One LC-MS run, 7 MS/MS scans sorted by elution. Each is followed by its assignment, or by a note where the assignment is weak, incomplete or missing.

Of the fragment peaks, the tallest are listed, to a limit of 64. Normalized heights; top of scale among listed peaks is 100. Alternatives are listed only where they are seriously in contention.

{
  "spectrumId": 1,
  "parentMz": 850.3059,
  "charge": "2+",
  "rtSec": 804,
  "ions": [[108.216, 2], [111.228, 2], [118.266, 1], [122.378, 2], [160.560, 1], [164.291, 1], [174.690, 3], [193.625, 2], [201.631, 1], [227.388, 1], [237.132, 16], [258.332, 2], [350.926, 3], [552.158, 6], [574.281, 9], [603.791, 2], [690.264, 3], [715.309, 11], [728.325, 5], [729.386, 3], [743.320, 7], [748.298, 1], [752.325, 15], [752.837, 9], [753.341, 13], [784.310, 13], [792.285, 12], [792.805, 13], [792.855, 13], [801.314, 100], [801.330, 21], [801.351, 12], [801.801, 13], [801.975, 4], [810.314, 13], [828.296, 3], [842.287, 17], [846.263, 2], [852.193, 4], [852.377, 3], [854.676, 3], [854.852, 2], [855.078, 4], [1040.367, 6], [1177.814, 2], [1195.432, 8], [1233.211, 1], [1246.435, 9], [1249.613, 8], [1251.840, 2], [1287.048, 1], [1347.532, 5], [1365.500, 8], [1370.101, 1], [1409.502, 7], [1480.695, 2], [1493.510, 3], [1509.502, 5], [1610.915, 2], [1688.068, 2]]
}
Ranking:
- HVTS[Phospho]NAS[Phospho]DSESSYR (50%)
- HVT[Phospho]SNAS[Phospho]DSESSYR (20%)
- HVTS[Phospho]NASDSESSY[Phospho]R (10%)
- none of these (20%)
The doubt is over which residue is modified.
Interpreted peaks under the best match:
801.314 → precursor-H3PO4^2+
237.132 → b2
1365.500 → y12-H3PO4
1195.432 → y10
728.325 → y6
690.264 → b6

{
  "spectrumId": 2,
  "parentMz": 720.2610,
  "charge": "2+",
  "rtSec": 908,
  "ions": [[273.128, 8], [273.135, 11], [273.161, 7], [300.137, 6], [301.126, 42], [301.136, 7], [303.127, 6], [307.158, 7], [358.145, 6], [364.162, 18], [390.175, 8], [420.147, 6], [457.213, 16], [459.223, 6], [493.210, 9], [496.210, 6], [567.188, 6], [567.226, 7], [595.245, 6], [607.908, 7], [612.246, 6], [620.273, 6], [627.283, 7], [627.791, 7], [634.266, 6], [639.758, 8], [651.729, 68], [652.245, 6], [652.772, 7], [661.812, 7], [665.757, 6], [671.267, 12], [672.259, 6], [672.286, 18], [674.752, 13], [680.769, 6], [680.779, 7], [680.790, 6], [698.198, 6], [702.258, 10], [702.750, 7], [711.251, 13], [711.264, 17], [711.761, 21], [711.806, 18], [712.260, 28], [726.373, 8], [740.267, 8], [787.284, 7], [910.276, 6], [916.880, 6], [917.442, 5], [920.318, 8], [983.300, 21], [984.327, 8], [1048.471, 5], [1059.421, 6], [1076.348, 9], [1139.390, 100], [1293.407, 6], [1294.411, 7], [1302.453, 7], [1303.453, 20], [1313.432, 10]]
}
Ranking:
- HYGVY[Phospho]SC[Carbamidomethyl]EGC[Carbamidomethyl]K (99%)
Elemental formula: C57H83N16O22PS2
Interpreted peaks:
1139.390 → y9
651.729 → y10^2+
301.126 → b2
983.300 → y7
364.162 → y3
457.213 → b4
711.251 → precursor-H2O^2+
671.267 → precursor-H3PO4^2+
273.135 → a2
493.210 → y4
1076.348 → b8
740.267 → y6
1302.453 → y10
787.284 → b6
1294.411 → b10 isotope
567.188 → b9^2+
1293.407 → b10
358.145 → b3

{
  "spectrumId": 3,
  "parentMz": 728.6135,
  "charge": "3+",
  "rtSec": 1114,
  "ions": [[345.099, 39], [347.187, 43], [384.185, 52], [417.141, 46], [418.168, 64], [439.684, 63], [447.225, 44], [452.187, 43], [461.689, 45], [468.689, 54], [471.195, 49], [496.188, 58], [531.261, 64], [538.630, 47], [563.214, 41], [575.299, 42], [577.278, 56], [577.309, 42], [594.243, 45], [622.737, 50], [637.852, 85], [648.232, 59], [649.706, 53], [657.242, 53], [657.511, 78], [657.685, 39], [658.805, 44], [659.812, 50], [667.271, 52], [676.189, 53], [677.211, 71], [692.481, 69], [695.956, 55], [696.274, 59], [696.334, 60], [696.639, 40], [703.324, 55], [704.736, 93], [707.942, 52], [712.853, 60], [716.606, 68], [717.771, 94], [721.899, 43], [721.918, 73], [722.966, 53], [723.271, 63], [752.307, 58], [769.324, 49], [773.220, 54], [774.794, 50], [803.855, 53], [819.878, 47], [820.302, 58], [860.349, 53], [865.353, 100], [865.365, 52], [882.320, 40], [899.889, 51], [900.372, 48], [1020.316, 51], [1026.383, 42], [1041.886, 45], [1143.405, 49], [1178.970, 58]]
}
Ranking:
- TTRT[Phospho]PDTSTY[Phospho]C[Carbamidomethyl]YETAEK (40%)
- T[Phospho]TRTPDTSTY[Phospho]C[Carbamidomethyl]YETAEK (10%)
- TTRT[Phospho]PDTSTYC[Carbamidomethyl]Y[Phospho]ETAEK (5%)
- TT[Phospho]RTPDTSTY[Phospho]C[Carbamidomethyl]YETAEK (5%)
- none of these (40%)
The doubt is over which residue is modified.
Interpreted peaks under the best match:
418.168 → b7-H2O^2+
752.307 → b6
577.278 → y5
695.956 → precursor-H3PO4^3+
657.242 → y10-H2O^2+
622.737 → y9^2+
1143.405 → y8
900.372 → y7
1041.886 → y16^2+
461.689 → b8-H2O^2+
347.187 → y3

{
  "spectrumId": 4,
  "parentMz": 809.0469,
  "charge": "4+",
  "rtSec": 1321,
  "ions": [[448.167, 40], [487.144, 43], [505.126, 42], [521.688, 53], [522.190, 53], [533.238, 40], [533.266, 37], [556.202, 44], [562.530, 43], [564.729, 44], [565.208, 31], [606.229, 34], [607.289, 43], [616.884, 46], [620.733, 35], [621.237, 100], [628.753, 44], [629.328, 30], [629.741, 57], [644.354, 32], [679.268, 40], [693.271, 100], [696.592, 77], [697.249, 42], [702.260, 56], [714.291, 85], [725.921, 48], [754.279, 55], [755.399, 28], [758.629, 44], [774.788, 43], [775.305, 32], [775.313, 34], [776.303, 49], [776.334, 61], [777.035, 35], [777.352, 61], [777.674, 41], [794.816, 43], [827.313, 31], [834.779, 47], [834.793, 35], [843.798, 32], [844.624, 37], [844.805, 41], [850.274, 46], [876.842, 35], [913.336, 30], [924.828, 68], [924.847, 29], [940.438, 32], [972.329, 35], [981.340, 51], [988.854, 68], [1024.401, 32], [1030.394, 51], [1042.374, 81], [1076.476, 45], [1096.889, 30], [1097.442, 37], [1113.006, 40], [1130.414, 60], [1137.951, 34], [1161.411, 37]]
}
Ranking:
- DDDHGLMEESQQY[Phospho]C[Carbamidomethyl]GSSEEDHGNQGNSK (50%)
- none of these (50%)
Interpreted peaks:
693.271 → b12^2+
714.291 → y14-H2O^2+
1042.374 → b9
924.828 → y16^2+
988.854 → y17^2+
702.260 → y18^3+
522.190 → b9^2+ isotope
521.688 → b9^2+
616.884 → y16^3+
556.202 → b10-H2O^2+
448.167 → b8-H2O^2+
533.266 → y5
565.208 → b10^2+
913.336 → b8

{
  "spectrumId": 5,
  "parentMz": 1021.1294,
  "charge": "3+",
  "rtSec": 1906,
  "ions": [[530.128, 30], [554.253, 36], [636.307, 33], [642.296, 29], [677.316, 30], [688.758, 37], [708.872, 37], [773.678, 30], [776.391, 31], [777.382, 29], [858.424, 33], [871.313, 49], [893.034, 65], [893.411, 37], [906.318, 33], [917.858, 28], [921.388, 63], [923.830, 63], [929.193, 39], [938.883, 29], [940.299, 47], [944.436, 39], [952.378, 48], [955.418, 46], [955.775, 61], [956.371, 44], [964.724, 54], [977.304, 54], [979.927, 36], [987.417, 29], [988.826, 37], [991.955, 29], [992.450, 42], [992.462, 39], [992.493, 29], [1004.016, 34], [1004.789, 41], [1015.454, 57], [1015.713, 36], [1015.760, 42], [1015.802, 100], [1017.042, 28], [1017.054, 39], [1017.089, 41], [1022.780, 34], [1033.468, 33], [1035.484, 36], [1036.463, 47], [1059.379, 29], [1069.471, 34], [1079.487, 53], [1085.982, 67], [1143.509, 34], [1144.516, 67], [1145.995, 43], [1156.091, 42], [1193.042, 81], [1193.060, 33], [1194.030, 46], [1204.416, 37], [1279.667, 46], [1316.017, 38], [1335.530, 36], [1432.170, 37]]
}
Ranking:
- VVDESFVDTSPTGPSSADATTS[Phospho]SEELPKK (20%)
- VVDESFVDTSPTGPSSADATTSS[Phospho]EELPKK (15%)
- VVDESFVDTSPTGPSSADATT[Phospho]SSEELPKK (10%)
- VVDESFVDTSPTGPSSADAT[Phospho]TSSEELPKK (10%)
- none of these (45%)
The doubt is over which residue is modified.
Interpreted peaks under the best match:
1193.042 → y23^2+
1015.454 → precursor-NH3^3+
1079.487 → b10
992.450 → y19^2+ isotope
992.462 → b9
1143.509 → y22^2+
776.391 → b7
677.316 → b6
991.955 → y19^2+

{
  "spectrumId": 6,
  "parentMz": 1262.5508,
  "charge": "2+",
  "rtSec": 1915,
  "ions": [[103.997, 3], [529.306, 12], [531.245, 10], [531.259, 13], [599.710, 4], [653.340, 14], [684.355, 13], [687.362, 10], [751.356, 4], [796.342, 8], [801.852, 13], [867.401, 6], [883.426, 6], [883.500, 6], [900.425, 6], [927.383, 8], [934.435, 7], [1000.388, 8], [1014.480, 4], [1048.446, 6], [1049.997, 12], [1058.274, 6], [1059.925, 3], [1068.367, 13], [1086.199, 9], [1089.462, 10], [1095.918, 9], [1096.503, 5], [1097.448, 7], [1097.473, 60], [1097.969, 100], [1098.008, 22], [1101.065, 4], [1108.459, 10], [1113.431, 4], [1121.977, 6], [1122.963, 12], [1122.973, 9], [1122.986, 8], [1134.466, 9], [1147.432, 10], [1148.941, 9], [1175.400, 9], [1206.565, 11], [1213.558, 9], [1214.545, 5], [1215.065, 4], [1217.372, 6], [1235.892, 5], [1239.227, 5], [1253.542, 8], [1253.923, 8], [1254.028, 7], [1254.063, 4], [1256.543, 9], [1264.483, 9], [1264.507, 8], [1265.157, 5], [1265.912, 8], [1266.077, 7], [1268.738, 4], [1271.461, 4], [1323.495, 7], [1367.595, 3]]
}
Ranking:
- LGLGLDDESNNQQAAATQS[Phospho]PGDSR (55%)
- LGLGLDDESNNQQAAAT[Phospho]QSPGDSR (5%)
- none of these (40%)
The doubt is over which residue is modified.
Interpreted peaks under the best match:
684.355 → b7
531.259 → y5
1213.558 → precursor-H3PO4^2+
1253.542 → precursor-H2O^2+
1254.028 → precursor-NH3^2+
900.425 → b9
1014.480 → b10
1367.595 → b13-NH3

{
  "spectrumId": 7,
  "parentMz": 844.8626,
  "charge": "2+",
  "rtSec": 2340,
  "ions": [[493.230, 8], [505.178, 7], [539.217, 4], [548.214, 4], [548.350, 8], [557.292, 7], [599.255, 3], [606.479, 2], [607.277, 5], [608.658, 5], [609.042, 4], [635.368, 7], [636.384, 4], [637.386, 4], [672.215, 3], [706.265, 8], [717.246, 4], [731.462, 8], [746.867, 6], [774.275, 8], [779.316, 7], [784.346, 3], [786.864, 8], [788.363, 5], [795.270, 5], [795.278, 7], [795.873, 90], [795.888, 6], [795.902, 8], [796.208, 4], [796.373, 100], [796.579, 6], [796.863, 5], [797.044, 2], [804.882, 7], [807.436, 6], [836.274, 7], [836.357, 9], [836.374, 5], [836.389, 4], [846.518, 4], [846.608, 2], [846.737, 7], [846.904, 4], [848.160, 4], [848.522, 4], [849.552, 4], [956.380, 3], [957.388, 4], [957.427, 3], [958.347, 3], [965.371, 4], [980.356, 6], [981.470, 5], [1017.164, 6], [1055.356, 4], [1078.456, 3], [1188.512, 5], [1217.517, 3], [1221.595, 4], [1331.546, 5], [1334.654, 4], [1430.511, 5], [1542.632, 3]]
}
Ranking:
- GMTSESDSIGLT[Phospho]PGEK (90%)
Elemental formula: C65H110N17O31PS
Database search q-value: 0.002
Interpreted peaks:
795.873 → precursor-H3PO4^2+
836.357 → precursor-NH3^2+
795.278 → b8
981.470 → y9
965.371 → b10
1078.456 → b11
1542.632 → b15

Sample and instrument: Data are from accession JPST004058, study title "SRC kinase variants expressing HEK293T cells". Source organism: Homo sapiens. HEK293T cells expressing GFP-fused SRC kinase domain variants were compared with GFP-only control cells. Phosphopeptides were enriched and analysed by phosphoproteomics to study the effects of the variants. Sample conditions: strain: HEK293T; material: cell lysate; extract: TiO2 phosphopeptide enrichment. Cleaved with trypsin.